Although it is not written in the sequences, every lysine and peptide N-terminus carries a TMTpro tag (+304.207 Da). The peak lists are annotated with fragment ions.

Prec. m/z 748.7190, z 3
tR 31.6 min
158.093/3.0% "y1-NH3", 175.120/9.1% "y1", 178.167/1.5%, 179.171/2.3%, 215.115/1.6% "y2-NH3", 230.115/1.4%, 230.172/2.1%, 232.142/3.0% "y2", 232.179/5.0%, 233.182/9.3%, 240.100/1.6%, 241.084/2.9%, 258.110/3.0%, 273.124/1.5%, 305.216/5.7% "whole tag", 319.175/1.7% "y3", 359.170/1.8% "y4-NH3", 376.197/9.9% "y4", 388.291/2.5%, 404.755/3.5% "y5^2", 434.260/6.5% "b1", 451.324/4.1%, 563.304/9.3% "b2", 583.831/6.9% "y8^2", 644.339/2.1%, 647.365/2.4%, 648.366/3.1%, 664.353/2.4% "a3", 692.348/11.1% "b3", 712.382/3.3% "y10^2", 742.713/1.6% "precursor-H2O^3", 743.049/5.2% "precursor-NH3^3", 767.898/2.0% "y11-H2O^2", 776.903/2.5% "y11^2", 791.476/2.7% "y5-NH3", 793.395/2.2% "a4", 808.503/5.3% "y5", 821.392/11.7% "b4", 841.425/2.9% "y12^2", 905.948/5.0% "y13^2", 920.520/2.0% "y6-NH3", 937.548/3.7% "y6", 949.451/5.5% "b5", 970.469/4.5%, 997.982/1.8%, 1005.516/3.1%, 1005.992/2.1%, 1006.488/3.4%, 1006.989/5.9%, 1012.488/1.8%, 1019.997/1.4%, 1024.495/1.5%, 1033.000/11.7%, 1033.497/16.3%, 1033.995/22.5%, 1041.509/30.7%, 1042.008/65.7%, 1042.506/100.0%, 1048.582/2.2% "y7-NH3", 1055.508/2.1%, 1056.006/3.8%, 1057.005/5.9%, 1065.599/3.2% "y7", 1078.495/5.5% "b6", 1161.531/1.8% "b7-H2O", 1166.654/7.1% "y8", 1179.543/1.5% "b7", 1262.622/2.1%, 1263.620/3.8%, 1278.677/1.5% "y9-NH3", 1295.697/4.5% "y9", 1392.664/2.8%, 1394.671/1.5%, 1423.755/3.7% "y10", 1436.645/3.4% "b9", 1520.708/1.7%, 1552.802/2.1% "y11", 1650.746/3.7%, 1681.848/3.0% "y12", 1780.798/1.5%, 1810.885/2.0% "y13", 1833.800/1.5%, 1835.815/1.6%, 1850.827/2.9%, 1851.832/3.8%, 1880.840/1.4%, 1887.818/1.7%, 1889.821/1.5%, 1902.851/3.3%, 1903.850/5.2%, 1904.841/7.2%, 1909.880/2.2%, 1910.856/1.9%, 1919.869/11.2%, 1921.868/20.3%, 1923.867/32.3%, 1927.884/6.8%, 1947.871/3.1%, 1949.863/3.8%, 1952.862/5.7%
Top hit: EEEEQETQEKGSGR
Match confidence: 99%
Runners-up: -
Molecular formula: C79[13C]14H152N22[15N]4O37 | Calculated monoisotopic mass: 2243.1163 Da | Error: +8.4 ppm | Explained intensity: 27% | Bond coverage: 13 of 13 | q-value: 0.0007 | Neutral mass: 2243.135 Da

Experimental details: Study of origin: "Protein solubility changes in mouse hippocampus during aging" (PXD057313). The sample was prepared from Mus musculus. Sample details: run type: fraction series; material: hippocampus; fraction: 8. Digestion enzyme: trypsin. Data were collected with HCD fragmentation on Orbitrap Exploris 480.